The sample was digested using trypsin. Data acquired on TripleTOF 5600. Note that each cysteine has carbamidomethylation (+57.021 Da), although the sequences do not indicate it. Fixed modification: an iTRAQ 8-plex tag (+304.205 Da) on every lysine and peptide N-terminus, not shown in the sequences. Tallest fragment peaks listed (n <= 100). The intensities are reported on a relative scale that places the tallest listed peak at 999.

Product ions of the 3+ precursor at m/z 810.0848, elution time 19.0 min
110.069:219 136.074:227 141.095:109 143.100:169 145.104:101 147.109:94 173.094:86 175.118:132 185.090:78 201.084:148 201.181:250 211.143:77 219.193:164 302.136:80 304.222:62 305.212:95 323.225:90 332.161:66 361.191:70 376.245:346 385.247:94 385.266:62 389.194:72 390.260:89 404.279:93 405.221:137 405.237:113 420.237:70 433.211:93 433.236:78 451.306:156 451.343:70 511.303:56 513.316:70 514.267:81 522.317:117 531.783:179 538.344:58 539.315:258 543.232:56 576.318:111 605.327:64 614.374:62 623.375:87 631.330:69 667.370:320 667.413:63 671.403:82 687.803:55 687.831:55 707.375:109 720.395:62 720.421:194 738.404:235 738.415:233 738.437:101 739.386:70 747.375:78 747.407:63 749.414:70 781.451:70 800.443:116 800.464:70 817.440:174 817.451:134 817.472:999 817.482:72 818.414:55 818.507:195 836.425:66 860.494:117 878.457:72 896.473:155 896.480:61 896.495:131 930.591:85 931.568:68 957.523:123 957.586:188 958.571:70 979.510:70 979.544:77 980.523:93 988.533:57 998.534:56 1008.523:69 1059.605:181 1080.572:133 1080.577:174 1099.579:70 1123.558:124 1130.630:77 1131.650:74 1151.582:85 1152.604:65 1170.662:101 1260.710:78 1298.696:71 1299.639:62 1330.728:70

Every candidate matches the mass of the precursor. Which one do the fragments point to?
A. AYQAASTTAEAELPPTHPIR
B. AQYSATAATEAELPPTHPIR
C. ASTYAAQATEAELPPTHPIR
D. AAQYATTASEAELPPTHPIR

A (AYQAASTTAEAELPPTHPIR). For the b and y ions, the match counts are 13 for A, 9 for B, 8 for C and 9 for D.

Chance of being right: 99%
Peak labels: 110.069 -> imm. H, 136.074 -> imm. Y, 175.118 -> y1, 302.136 -> int. TAE, 305.212 -> whole tag, 376.245 -> b1, 522.317 -> y4, 539.315 -> b2, 623.375 -> y5, 667.370 -> b3, 707.375 -> y13-H2O(2+), 720.395 -> b4-H2O, 720.421 -> y6, 738.404 -> b4, 800.443 -> y7-NH3, 817.472 -> y7, 878.457 -> b6-H2O, 896.480 -> b6, 979.510 -> b7-H2O, 1059.605 -> y9, 1080.572 -> b8-H2O, 1130.630 -> y10, 1151.582 -> b9-H2O, 1152.604 -> b9-NH3, 1330.728 -> y12